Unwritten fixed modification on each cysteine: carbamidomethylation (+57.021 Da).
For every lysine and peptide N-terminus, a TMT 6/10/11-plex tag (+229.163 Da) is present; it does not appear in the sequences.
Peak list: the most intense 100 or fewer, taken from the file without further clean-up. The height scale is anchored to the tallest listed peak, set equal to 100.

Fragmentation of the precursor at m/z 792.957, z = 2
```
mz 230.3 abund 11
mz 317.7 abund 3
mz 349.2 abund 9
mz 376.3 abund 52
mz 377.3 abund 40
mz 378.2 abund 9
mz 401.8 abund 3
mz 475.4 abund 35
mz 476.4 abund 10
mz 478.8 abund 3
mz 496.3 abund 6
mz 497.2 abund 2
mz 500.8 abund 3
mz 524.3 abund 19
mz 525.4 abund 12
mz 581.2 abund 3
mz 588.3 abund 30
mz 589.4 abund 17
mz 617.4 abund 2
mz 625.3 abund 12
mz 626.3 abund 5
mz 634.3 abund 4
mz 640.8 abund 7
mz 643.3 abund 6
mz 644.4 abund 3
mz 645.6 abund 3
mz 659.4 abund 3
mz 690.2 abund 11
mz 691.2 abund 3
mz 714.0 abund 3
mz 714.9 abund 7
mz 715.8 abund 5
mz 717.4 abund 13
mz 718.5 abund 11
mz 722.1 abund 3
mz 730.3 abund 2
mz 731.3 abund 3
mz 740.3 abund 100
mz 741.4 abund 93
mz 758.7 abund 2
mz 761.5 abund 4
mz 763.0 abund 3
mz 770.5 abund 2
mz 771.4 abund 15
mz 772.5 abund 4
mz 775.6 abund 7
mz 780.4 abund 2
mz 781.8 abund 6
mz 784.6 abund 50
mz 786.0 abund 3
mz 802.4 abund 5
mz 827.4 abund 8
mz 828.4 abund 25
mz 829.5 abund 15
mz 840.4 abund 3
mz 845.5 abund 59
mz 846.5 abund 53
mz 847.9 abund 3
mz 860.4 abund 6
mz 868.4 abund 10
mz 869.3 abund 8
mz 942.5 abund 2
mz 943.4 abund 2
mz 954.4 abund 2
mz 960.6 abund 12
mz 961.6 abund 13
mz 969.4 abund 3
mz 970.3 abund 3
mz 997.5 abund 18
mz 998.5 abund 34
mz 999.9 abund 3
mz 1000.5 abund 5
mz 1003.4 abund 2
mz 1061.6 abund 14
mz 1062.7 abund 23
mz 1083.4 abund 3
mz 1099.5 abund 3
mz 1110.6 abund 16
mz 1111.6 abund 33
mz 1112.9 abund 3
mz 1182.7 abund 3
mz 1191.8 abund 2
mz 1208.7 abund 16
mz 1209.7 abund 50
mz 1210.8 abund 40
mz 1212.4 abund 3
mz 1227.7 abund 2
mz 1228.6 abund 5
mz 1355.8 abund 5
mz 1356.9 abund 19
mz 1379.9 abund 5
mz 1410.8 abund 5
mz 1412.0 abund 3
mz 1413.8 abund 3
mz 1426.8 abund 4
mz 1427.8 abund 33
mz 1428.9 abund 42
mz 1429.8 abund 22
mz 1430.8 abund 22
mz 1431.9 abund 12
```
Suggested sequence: FFTDQEIVK (99%)
Chemical formula: C69[13C]8H119N13[15N]2O20
Matched intensity: 42%
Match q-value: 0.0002
Neutral mass: 1583.899 Da
Residues the ladder does not order: none
Annotation: 740.3 b(4), 845.5 y(5), 376.3 y(1), 1209.7 b(8), 1210.8 b(8)+i, 475.4 y(2), 588.3 y(3), 828.4 y(5)-NH3, 524.3 b(2), 997.5 b(6), 1110.6 b(7), 1208.7 y(8), 829.5 y(5)-NH3+i, 1061.6 y(7), 717.4 y(4), 960.6 y(6), 625.3 b(3), 868.4 b(5), 476.4 y(2)+i, 349.2 a(1), 496.3 a(2), 626.3 b(3)+i, 942.5 y(6)-H2O

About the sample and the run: Sample species: Paratrimastix pyriformis. The study maps the subcellular proteome of the free-living anaerobic flagellate Paratrimastix pyriformis, which has reduced mitochondria, using LOPIT. Differential centrifugation fractions were TMT-labelled, pooled into one multiplex and split into high-pH reversed-phase fractions, to assign proteins to organelles including those of one-carbon folate metabolism. Sample details: material: cells; tmt channels: differential centrifugation subcellular fractions (LOPIT). Digestion was done with trypsin. Setup: Orbitrap Fusion, CID. Low-resolution MS/MS; allow 0.5 m/z on fragment masses.